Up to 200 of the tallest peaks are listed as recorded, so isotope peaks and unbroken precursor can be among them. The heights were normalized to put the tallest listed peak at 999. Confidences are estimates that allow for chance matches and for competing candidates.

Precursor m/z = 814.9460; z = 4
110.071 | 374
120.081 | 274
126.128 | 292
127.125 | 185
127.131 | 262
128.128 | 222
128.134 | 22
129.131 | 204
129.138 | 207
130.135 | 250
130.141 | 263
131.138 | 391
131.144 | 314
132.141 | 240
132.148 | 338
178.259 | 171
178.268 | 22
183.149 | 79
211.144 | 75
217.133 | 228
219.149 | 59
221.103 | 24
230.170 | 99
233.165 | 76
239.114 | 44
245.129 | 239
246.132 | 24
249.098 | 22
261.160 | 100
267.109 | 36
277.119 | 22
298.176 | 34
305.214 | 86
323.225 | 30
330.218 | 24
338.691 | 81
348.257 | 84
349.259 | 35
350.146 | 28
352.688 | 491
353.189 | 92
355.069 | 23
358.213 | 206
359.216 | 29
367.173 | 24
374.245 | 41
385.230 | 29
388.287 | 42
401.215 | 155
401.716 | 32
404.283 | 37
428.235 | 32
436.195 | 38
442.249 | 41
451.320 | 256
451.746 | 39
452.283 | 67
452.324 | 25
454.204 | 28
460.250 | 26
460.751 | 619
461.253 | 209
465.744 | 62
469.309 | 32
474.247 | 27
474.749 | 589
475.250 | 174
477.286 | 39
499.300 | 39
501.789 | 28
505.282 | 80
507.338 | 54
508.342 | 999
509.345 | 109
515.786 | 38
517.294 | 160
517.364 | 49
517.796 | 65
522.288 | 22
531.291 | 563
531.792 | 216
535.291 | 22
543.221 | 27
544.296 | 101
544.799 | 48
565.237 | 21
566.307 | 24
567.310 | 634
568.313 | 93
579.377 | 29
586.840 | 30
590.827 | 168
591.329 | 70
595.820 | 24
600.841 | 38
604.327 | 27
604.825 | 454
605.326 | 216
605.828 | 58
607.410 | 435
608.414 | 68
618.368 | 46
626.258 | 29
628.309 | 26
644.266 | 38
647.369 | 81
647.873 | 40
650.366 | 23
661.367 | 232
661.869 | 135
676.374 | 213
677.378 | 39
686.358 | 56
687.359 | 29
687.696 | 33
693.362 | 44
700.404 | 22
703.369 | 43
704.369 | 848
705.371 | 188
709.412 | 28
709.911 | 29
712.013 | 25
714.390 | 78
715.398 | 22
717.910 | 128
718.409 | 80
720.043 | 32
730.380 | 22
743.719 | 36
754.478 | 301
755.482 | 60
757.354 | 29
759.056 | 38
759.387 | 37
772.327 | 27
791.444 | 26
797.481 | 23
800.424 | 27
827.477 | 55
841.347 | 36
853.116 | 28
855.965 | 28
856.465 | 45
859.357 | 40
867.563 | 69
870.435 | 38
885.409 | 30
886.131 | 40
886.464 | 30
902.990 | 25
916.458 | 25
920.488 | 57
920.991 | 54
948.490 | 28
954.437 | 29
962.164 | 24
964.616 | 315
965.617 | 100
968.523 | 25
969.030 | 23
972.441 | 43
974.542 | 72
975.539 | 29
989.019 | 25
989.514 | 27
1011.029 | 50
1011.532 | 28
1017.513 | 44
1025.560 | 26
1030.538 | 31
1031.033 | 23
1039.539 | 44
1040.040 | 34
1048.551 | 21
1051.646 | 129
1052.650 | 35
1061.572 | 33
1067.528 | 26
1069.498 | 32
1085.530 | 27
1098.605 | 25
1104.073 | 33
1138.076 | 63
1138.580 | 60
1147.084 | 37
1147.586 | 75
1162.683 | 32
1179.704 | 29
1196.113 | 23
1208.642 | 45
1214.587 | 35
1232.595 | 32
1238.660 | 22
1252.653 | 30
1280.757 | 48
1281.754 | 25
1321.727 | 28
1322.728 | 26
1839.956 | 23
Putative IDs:
#1 (+304.21)-FDHPFLFIIFEEHTQSPIFVGK(+304.21) (confidence 50%)
#2 (+304.21)-FDHPFLFIIFEEHTQSPLFVGK(+304.21) (confidence 50%)
Measured neutral mass: 3255.755 Da
Peak annotations, taking the likeliest candidate: 110.071 Imm-H | 120.081 Imm-F | 126.128 tag reporter | 127.125 tag reporter | 127.131 tag reporter | 128.128 tag reporter | 128.134 tag reporter | 129.131 tag reporter | 129.138 tag reporter | 130.135 tag reporter | 130.141 tag reporter | 131.138 tag reporter | 131.144 tag reporter | 132.141 tag reporter | 132.148 tag reporter | 183.149 internal PI-CO | 211.144 internal PI | 217.133 internal PF-CO | 221.103 internal HT-H2O | 233.165 internal FL-CO | 239.114 internal HT | 245.129 internal PF | 246.132 internal PF iso1 | 249.098 internal EH-H2O | 261.160 internal FL | 267.109 internal EH | 277.119 internal FE | 298.176 internal SPI | 305.214 intact tag | 350.146 internal DHP | 352.688 b3²⁺ | 353.189 b3²⁺ iso1 | 358.213 internal PFL | 359.216 internal PFL iso1 | 367.173 internal HTQ | 374.245 internal LFI | 401.215 b4²⁺ | 401.716 b4²⁺ iso1 | 451.320 y1 | 452.283 b1 | 452.324 y1 iso1 | 454.204 internal HTQS | 465.744 b5-H2O²⁺ | 474.749 b5²⁺ | 475.250 b5²⁺ iso1 | 505.282 internal PFLF | 508.342 y2 | 509.345 y2 iso1 | 522.288 b6-H2O²⁺ | 531.291 b6²⁺ | 531.792 b6²⁺ iso1 | 543.221 internal FEEH | 567.310 b2 | 568.313 b2 iso1 | 595.820 b7-H2O²⁺ | 604.825 b7²⁺ | 605.326 b7²⁺ iso1 | 605.828 b7²⁺ iso2 | 607.410 y3 | 608.414 y3 iso1 | 618.368 internal PFLFI | 661.367 b8²⁺ | 661.869 b8²⁺ iso1 | 676.374 a3 | 677.378 a3 iso1 | 686.358 b3-H2O | 687.359 b3-H2O iso1 | 693.362 b14³⁺ | 700.404 y10-H2O²⁺ | 704.369 b3 | 705.371 b3 iso1 | 709.412 y10²⁺ | 709.911 y10²⁺ iso1 | 717.910 b9²⁺ | 718.409 b9²⁺ iso1 | 754.478 y4 | 755.482 y4 iso1 | 791.444 b10²⁺ | 855.965 b11²⁺ | 856.465 b11²⁺ iso1 | 867.563 y5 | 902.990 y13-H2O²⁺ | 920.488 b12²⁺ | 920.991 b12²⁺ iso1 | 948.490 b5 | 964.616 y6 | 965.617 y6 iso1 | 968.523 y14²⁺ | 969.030 y14²⁺ iso1 | 989.019 b13²⁺ | 989.514 b13²⁺ iso1 | 1030.538 b14-H2O²⁺ | 1031.033 b14-H2O²⁺ iso1 | 1039.539 b14²⁺ | 1040.040 b14²⁺ iso1 | 1051.646 y7 | 1052.650 y7 iso1 | 1061.572 b6 | 1098.605 y16²⁺ | 1138.076 b16-H2O²⁺ | 1138.580 b16-H2O²⁺ iso1 | 1147.084 b16²⁺ | 1147.586 b16²⁺ iso1 | 1162.683 y8-NH3 | 1179.704 y8 | 1208.642 b7 | 1280.757 y9 | 1281.754 y9 iso1 | 1321.727 b8 | 1322.728 b8 iso1 | 1839.956 b12

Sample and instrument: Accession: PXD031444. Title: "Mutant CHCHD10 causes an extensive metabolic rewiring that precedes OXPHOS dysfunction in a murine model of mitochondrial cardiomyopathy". The material is from Mus musculus. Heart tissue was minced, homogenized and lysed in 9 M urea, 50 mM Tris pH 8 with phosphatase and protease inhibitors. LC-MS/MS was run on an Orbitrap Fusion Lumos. Sample details: material: heart. Proteolysis was carried out with trypsin. Precursors were fragmented using HCD; instrument: Orbitrap Fusion Lumos.